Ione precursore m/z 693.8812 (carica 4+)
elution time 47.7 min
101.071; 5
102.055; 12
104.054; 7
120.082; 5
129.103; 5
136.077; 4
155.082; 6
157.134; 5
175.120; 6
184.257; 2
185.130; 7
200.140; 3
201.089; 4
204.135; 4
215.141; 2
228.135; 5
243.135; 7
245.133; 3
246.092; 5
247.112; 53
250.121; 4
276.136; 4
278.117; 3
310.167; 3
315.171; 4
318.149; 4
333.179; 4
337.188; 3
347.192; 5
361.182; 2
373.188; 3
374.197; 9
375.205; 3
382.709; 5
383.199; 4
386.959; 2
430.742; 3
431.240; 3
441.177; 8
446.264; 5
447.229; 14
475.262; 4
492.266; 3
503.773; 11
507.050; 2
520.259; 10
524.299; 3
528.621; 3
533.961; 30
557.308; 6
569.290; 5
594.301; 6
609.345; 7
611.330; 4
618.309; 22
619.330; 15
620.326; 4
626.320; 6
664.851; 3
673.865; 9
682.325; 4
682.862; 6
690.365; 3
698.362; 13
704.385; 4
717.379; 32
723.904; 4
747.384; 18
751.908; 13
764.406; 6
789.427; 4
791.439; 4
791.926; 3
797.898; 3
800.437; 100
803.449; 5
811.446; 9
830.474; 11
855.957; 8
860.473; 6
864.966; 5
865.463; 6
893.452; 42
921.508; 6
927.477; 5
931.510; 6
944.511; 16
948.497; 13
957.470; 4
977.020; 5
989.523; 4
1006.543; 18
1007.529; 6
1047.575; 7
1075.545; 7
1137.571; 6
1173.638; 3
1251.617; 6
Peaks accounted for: 101.071: imm(Q), 102.055: imm(E), 120.082: imm(F), 157.134: a2+, 175.120: y1+, 185.130: b2+, 276.136: internal FGA, 361.182: y3+, 373.188: internal APFG, 375.205: internal FVQ, 520.259: internal PFGAF, 533.961: y15+++, 557.308: b6+, 594.301: y5-NH3+, 609.345: y11++, 611.330: y5+, 619.330: internal PFGAFV, 673.865: y12++, 698.362: y6+, 704.385: b7+, 751.908: y14++, 791.439: y15-H2O++, 791.926: y15-NH3++, 800.437: y15++, 803.449: b8+, 811.446: y7+, 855.957: y16-H2O++, 864.966: y16++, 865.463: y16++ 13C, 921.508: y17++, 931.510: b9+, 948.497: y8+, 977.020: y18-NH3++, 1047.575: y9+, 1173.638: b11+
Proposed peptide: LAPFGAFVQLEPGVEGLVHISHLADR
Match confidence: almost certain, 99%
Other candidates: none
Mods: none
Theoretical neutral mass: 2771.4759 Da
Mass error: +7.1 ppm
Bond coverage: 17 of 25
Source protein: 4-hydroxy-3-methylbut-2-enyl diphosphate reductase (ispH, A0A1M6HHQ0)
Location: 613-638
Residues the ladder does not order: L1-A2, P3-A6, G13-V14, G16-L17, H22-L23, A24-D25
Likely co-fragmented peptide: RPEPNVAEIMNIVGDIEGK [z=3] - 204.135: y2+, 333.179: y3+, 446.264: y4+, 618.309: y6+, 717.379: y7+, 764.406: b7+, 893.452: b8+, 944.511: y9+, 1006.543: b9+, 1075.545: y10+, 1137.571: b10+, 1251.617: b11+

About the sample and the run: Source species: Desulfofundulus sp. TPOSR. Recorded for this sample: strain: TPOSR (DSM 110707); genome: GCF_011393055.1; material: cells; treatment: lactate (20 mM) as electron donor; time: mid-exponential phase. Protein digestion was performed with trypsin. How were the spectra acquired? On Orbitrap Exploris 480, using HCD.